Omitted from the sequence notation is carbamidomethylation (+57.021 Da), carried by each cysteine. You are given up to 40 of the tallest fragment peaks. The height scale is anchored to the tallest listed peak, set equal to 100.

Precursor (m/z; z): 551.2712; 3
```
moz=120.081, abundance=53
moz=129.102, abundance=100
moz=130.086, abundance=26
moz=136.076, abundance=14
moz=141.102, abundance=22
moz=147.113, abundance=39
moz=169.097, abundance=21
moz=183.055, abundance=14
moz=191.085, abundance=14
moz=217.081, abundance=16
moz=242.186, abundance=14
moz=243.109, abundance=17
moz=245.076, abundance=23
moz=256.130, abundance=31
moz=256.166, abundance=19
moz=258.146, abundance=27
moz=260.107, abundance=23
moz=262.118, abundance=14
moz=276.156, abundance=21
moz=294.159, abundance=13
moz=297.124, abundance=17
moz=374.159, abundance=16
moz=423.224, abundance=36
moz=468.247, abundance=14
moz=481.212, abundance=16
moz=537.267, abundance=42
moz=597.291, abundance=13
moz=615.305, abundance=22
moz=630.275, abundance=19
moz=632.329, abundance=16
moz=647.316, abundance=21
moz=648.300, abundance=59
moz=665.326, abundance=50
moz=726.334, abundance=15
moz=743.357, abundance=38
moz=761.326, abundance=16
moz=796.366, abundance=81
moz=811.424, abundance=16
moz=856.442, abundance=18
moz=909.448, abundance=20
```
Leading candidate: LKDEEQLMQNFEK
Estimated confidence: 0.99
PTMs: none
Molecular formula: C71H114N18O25S
Calculated mass: 1650.7923 Da
Precursor mass error: -0.3 ppm
Cleavages seen: 10 of 12
Observed mass: 1650.792 Da
Order not fixed by the main ion series: L1-K2
Peak assignments: 129.102 is y1-H2O; 796.366 is y6; 648.300 is y10(2+); 120.081 is immonium F; 665.326 is y5; 537.267 is y4; 147.113 is y1; 743.357 is b6; 423.224 is y3; 258.146 is y2-H2O; 130.086 is y1-NH3; 245.076 is int. DE; 260.107 is int. MQ; 615.305 is b5; 647.316 is y5-H2O; 276.156 is y2; 909.448 is y7; 856.442 is b7; 243.109 is int. QN; 217.081 is int. DE-CO; 726.334 is b6-NH3; 468.247 is b4-H2O; 242.186 is b2; 262.118 is int. NF; 597.291 is b5-H2O

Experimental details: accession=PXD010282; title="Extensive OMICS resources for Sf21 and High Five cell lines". The study's record names Spodoptera frugiperda and Trichoplusia ni. Experimental condition: strain: Sf21; material: cells; extract: tryptic peptides, high pH reversed-phase prefractionated; method: MaxQuant Andromeda peak list, HCD FTMS. The peptides come from proteins digested with trypsin. Fragment m/z values are singly charged equivalents where a charge could be assigned, and as recorded otherwise.